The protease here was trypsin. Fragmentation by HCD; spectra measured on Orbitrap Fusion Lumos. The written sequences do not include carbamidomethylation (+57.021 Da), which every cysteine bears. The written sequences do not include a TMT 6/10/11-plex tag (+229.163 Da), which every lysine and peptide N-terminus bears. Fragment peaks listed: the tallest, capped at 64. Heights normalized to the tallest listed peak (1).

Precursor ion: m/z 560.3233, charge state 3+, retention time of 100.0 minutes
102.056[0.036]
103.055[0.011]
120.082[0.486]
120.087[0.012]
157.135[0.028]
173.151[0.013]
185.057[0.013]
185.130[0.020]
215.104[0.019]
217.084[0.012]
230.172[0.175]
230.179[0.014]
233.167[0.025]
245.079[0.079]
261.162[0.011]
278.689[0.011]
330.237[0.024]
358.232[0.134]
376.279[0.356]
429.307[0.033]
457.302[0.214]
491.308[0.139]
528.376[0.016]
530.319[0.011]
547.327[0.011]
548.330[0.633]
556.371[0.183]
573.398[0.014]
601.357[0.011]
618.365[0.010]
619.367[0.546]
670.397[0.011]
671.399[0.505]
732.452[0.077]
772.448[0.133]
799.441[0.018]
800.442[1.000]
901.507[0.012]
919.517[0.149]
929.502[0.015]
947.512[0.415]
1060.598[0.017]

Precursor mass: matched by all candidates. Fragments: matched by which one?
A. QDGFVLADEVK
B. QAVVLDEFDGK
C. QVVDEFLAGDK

C, sequence QVVDEFLAGDK.

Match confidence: 99%
Explained peaks: imm E 102.056; imm F 120.082; LA-CO internal 157.135; LA internal 185.130; VD internal 215.104; DE-CO internal 217.084; tag ion 230.172; FL-CO internal 233.167; DE internal 245.079; FL internal 261.162; a1 330.237; b1 358.232; y1 376.279; a2 429.307; b2 457.302; y2 491.308; a3 528.376; y3-H2O 530.319; y3 548.330; b3 556.371; y4-H2O 601.357; y4 619.367; b4 671.399; y5 732.452; a5 772.448; b5 800.442; a6 919.517; b6-H2O 929.502; b6 947.512; b7 1060.598